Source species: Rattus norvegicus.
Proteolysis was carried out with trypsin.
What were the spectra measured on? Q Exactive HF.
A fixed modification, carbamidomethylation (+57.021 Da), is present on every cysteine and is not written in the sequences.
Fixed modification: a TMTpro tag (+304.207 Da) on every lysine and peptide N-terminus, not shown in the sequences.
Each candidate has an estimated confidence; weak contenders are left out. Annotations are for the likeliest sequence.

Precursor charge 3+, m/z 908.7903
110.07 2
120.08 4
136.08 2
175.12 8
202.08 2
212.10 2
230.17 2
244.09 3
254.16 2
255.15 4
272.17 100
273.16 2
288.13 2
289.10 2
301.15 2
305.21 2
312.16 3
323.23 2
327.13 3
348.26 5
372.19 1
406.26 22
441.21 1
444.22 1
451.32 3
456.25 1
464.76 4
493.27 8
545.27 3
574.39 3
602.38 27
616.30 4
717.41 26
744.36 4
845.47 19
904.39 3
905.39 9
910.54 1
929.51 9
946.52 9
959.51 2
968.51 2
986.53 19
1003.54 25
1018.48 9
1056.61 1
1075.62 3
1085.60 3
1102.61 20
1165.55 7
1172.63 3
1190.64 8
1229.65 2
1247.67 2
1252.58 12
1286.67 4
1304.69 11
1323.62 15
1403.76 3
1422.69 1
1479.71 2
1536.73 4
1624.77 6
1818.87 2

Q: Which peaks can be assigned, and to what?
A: 175.12 y_1 +R, 272.17 y_2 +P, 444.22 y_4 +GD, 545.27 y_5 +T, 616.30 y_6 +A, 744.36 y_7 +Q, 904.39 y_8 +C, 406.26 b_1 +T, 602.38 b_3 +PV, 717.41 b_4 +D, 845.47 b_5 +Q, 946.52 b_6 +T, 1003.54 b_7 +G, 1102.61 b_8 +V, 254.16 y_2-H2O, 255.15 y_2-NH3, 574.39 a_3, 202.08 int(SGG), 244.09 int(DQ), 289.10 int(CQ), 301.15 int(QAT), 312.16 int(PVD), 120.08 immonium F, 305.21 whole tag

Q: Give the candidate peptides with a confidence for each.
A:
  TPVDQTGVSGGVASFICQATGDPR (secure, 99%)

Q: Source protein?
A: protein-tyrosine-phosphatase (Ptprd, A0ABK0LD14), residues 36 to 59.

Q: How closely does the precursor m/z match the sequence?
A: The calculated value is m/z 908.7909, and the resulting error is -0.7 ppm.

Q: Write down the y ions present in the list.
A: y1, y2, y4, y5, y6, y7 and y8.

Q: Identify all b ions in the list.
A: b1, b3, b4, b5, b6, b7 and b8.